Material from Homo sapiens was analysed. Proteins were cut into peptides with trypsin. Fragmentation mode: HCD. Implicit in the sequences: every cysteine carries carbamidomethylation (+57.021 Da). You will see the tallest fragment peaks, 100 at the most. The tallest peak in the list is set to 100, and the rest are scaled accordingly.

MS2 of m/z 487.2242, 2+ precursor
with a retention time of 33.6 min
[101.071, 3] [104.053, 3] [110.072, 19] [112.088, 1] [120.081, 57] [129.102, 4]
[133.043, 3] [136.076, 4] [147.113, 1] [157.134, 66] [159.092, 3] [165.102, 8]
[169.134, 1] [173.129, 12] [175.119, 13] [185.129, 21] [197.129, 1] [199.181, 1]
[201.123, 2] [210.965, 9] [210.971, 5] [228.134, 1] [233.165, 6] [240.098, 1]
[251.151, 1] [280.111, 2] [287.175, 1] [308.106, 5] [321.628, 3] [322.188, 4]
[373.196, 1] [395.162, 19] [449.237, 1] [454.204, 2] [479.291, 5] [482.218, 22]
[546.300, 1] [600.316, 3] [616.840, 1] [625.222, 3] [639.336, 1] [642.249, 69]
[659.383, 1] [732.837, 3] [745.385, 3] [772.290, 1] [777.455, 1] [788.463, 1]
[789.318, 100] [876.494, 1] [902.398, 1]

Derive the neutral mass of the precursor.
The expression (m/z − 1.00728) × 2 evaluates to 972.434 Da.

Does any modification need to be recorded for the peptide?
No, nothing to report.

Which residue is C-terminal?
It is arginine (R).

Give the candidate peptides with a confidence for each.
ALFCCFR
How sure: very strong

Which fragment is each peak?
ion	m/z
imm R-NH3	112.088
imm F	120.081
imm C(cam)	133.043
a2+	157.134
y1+	175.119
b2+	185.129
FC-CO internal	280.111
FC internal	308.106
y4++	321.628
y2+	322.188
y5++	395.162
y3+	482.218
y4-NH3+	625.222
y4+	642.249
y5-NH3+	772.290
y5+	789.318
y6+	902.398

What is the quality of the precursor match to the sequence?
The expected m/z is 487.2228, making the error +2.9 ppm.

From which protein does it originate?
Carboxy-terminal domain RNA polymerase II polypeptide A small phosphatase 2 (CTDSP2, O14595), residues 40 to 46.